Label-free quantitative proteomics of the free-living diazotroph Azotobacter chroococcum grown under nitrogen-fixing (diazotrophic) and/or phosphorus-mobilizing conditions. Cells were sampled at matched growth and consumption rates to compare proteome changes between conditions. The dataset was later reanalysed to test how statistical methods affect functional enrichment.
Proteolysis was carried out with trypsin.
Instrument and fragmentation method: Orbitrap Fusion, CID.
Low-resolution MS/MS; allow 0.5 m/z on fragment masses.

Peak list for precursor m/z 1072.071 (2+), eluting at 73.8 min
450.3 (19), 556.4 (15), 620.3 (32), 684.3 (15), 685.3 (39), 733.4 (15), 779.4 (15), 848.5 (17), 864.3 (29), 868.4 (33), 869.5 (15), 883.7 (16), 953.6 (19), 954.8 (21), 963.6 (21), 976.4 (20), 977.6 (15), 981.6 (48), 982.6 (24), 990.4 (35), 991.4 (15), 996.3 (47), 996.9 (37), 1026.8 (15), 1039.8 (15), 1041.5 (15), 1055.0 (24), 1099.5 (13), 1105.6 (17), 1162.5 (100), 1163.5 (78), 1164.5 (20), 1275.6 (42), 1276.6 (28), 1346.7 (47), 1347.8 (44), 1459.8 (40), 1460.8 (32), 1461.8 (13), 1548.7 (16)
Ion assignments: y3 450.3, y5 620.3, y6 733.4, y7 848.5, y8 976.4, y9 1105.6, y10 1162.5, y11 1275.6, y12 1346.7, y13 1459.8, b7 684.3, b9 868.4, b10 981.6, b8-H2O 779.4, b10-H2O 963.6, b9 iso1 869.5, y8 iso1 977.6, b10 iso1 982.6, y10 iso1 1163.5, y11 iso1 1276.6, y12 iso1 1347.8, y13 iso1 1460.8
Possible identities:
1. LTDSPAVLAIGEQDLGLQM[Oxidation]R, 99%
Cleavages seen: 10 of 19; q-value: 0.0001; Neutral mass: 2142.127 Da; Order not shown by the fragments: L1-V7, G16-L17, Q18-R20